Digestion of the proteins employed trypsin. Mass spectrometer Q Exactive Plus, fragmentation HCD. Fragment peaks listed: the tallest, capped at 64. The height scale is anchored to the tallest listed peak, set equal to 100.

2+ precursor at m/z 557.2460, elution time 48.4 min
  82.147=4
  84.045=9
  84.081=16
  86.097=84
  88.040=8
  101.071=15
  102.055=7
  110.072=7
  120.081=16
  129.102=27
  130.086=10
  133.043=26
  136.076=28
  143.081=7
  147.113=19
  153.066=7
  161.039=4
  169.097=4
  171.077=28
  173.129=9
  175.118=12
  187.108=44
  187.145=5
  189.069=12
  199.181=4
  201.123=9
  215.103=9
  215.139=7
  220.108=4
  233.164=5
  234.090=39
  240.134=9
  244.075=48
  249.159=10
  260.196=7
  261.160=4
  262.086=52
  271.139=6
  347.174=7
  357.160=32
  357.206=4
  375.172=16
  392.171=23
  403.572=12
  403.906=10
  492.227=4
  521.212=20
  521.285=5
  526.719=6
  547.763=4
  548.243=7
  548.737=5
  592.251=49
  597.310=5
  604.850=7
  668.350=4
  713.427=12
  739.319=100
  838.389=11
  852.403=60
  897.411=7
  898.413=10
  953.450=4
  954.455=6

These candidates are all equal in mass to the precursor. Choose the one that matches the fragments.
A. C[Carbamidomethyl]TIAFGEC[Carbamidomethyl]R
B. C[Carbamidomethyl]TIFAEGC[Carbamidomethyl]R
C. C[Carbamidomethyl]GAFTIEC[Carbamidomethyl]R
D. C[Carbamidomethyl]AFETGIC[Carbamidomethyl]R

Choose B, C[Carbamidomethyl]TIFAEGC[Carbamidomethyl]R.

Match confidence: 0.99
Explained peaks:
imm E-H2O	84.045
imm L/I	86.097
imm E	102.055
imm F	120.081
a1	133.043
y1	175.118
internal TI-CO	187.145
internal TI	215.139
internal IF-CO	233.164
a2	234.090
b2-H2O	244.075
internal IF	261.160
b2	262.086
a3	347.174
b3-H2O	357.160
b3	375.172
y3	392.171
y4	521.212
p-H2O++	548.243
y5	592.251
y6	739.319
y7	852.403
y8	953.450